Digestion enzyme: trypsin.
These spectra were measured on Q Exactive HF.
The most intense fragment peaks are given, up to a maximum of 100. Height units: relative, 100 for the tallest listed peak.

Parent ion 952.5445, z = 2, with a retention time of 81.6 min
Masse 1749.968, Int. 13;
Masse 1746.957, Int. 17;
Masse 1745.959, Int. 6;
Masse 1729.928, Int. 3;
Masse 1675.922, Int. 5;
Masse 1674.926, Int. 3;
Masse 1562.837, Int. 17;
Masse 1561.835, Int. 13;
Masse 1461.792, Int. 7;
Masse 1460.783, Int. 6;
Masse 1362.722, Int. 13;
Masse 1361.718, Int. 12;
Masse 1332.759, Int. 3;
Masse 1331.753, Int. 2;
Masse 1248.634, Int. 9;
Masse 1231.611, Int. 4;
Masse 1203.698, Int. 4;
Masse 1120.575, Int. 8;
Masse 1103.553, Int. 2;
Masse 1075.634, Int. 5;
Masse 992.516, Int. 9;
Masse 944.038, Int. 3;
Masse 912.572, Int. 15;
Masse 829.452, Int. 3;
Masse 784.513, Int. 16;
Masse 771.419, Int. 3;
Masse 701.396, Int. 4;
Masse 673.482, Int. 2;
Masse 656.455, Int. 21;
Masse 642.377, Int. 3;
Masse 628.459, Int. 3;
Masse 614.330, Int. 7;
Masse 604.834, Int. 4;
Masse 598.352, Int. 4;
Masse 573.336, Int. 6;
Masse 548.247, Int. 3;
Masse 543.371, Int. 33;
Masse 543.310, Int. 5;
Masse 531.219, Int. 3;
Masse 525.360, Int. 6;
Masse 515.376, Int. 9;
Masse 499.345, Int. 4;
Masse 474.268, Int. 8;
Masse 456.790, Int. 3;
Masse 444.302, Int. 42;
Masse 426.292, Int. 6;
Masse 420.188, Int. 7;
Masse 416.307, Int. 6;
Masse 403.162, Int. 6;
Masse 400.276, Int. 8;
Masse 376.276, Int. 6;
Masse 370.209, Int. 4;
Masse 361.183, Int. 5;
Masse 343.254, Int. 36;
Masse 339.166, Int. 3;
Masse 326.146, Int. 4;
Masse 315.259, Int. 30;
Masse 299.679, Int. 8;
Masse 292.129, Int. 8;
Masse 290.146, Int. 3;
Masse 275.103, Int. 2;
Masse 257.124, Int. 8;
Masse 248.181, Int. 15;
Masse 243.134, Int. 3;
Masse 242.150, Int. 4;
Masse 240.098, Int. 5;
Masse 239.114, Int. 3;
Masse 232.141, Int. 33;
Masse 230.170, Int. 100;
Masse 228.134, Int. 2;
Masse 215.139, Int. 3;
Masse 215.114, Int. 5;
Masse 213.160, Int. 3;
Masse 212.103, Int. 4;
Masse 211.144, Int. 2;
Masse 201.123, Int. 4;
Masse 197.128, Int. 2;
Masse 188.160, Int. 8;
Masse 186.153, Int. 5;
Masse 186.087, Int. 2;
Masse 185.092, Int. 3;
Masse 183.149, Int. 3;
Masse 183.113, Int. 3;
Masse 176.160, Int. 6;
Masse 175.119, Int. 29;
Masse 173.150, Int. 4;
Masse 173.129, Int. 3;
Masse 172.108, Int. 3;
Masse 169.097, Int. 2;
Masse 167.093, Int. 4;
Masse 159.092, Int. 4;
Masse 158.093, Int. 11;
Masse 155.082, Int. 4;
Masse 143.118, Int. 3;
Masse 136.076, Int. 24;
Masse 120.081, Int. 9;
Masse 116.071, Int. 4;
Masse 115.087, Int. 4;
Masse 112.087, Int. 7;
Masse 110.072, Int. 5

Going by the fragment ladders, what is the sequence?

The neutral mass is 1903.074 Da for the 2+ precursor at m/z 952.5445.

y ions, from the C-terminus, starting at water plus a proton (19.018):
y1 175.119: +156.101 = R
y2 232.141: +57.022 = G
y3 361.183: +129.042 = E
y4 474.268: +113.085 = L/I
y5 573.336: +99.068 = V
y6 701.396: +128.060 = Q
y7 829.452: +128.056 = Q
y8 992.516: +163.064 = Y
y9 1120.575: +128.059 = Q
y10 1248.634: +128.059 = Q
y11 1361.718: +113.084 = L/I
y12 1460.783: +99.065 = V
y13 1561.835: +101.052 = T
The whole peptide (MH+) lies 342.25 above the last y ion, matching L/I with the terminal +229.16

The b series is read from the N-terminus and starts from a proton (1.007):
b1 343.254: +342.247 = L/I with the terminal +229.16
b2 444.302: +101.048 = T
b3 543.371: +99.069 = V
b4 656.455: +113.084 = L/I
b5 784.513: +128.058 = Q
b6 912.572: +128.059 = Q
b7 1075.634: +163.062 = Y
b8 1203.698: +128.064 = Q
b9 1331.753: +128.055 = Q

The peptide comes out as [TMT6plex]-LTVLQQYQQVLEGR, calculated mass 1903.073 Da. The masses do not tell L from I, so that choice is not read from the ladders.

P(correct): 99%
Fragment annotation:
112.087 R-17 immonium
136.076 Y immonium
158.093 y1-17
173.129 internal-TV-28
175.119 y1
183.113 internal-TV-18
201.123 internal-TV
213.160 internal-VL
215.114 y2-17
215.139 internal-LE-28
228.134 internal-QV
230.170 tag ion
232.141 y2
242.150 internal-LQ
243.134 internal-LE
257.124 internal-QQ
292.129 internal-QY
315.259 a1
343.254 b1
361.183 y3
370.209 internal-LQQ
416.307 a2
420.188 internal-QQY
426.292 b2-18
444.302 b2
474.268 y4
515.376 a3
525.360 b3-18
543.371 b3
548.247 internal-QQYQ
573.336 y5
628.459 a4
656.455 b4
701.396 y6
784.513 b5
829.452 y7
912.572 b6
944.038 p-17^2
992.516 y8
1075.634 b7
1103.553 y9-17
1120.575 y9
1203.698 b8
1231.611 y10-17
1248.634 y10
1331.753 b9
1332.759 b9+i
1361.718 y11
1362.722 y11+i
1460.783 y12
1461.792 y12+i
1561.835 y13
1562.837 y13+i